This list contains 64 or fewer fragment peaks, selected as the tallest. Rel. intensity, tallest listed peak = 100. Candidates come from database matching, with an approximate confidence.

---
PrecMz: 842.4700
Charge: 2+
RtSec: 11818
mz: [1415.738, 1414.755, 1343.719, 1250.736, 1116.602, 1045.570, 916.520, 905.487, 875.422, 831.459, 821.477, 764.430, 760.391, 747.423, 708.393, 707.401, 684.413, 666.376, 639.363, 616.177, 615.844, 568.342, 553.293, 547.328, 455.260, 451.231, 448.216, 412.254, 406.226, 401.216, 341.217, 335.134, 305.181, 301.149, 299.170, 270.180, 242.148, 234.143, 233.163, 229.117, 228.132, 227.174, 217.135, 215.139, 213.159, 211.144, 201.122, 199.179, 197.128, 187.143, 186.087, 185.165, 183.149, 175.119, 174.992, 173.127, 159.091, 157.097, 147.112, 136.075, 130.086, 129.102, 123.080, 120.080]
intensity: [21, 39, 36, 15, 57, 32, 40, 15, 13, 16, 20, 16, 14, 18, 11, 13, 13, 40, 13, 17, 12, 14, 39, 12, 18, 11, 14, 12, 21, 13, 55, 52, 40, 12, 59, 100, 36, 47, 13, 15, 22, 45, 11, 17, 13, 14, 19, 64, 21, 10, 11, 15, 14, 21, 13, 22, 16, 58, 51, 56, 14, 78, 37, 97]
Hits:
1. [Carbamyl]-LIANLAEHILFTASK - 99%
Modified residues: carbamylation on the N-terminus | Elemental formula: C77H126N20O22 | Calculated monoisotopic mass: 1682.9356 Da | Error: -6.0 ppm | Matched intensity: 63% | Backbone bonds with an ion: 14 of 14 | Protein: Glycerol-3-phosphate acyltransferase 1, mitochondrial (GPAM, Q9HCL2) | Location: 464-478 | Organism: Homo sapiens
Explained peaks: 147.112 y1, 234.143 y2, 305.181 y3, 406.226 y4, 553.293 y5, 666.376 y6, 916.520 y8, 1045.570 y9, 1116.602 y10, 1343.719 y12, 1414.755 y13, 764.430 y14++, 157.097 b1, 270.180 b2, 341.217 b3, 455.260 b4, 568.342 b5, 905.487 b8, 130.086 y1-NH3, 129.102 a1, 186.087 internal AN, 199.179 internal IL-CO, 227.174 internal IL, 228.132 internal NL, 299.170 internal IAN, 412.254 internal IANL, 451.231 internal LAEH, 120.080 Imm-F

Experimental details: Organism(s): Homo sapiens. The sample: run type: fraction series; strain: HEK293; material: cells; dose: 1 mg peptide; fraction: 03. The protein sample was treated with trypsin for digestion. Fragmentation was carried out by HCD.